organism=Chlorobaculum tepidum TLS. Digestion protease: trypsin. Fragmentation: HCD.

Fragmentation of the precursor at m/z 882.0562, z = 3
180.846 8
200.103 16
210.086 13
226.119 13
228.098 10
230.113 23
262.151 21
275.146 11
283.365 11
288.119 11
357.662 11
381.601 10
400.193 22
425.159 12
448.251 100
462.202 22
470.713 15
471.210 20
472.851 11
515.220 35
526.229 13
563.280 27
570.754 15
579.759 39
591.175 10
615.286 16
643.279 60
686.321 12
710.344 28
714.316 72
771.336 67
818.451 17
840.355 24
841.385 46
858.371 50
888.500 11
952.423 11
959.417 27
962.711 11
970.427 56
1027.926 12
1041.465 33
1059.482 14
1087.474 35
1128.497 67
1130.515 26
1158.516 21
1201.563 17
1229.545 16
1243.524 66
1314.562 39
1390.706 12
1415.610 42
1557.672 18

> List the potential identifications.
RQDDGAAGSTQAATADSAEMFDSVSR, 0.99

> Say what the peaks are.
448.251 [y4+] | 714.316 [b7+] | 1128.497 [y10+] | 771.336 [b8+] | 1243.524 [y11+] | 643.279 [b6+] | 970.427 [y8+] | 858.371 [b9+] | 841.385 [y7+] | 1415.610 [y13+] | 579.759 [b12++] | 1314.562 [y12+] | 515.220 [b4+] | 1087.474 [b11+] | 1041.465 [y9+] | 710.344 [y6+] | 959.417 [b10+] | 563.280 [y5+] | 1130.515 [a12+] | 840.355 [b9-H2O+] | 230.113 [internal TQ] | 400.193 [b3+] | 262.151 [y2+] | 1158.516 [b12+] | 471.210 [b10-H2O++] | 1557.672 [y15+] | 615.286 [a6+] | 1229.545 [b13+] | 200.103 [internal QA] | 570.754 [b12-H2O++] | 1059.482 [a11+] | 686.321 [a7+] | 288.119 [internal TAD] | 357.662 [b7++] | 952.423 [y8-H2O+]

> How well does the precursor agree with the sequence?
Compared with the calculated m/z (882.0562), the error amounts to 0.0 ppm.

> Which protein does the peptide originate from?
RNA polymerase sigma-54 factor (rpoN, Q8KD61), residues 53 to 78.

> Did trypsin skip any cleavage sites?
1, located after R1.

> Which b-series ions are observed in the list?
b3, b4, b6, b7, b8, b9, b10, b11, b12 and b13.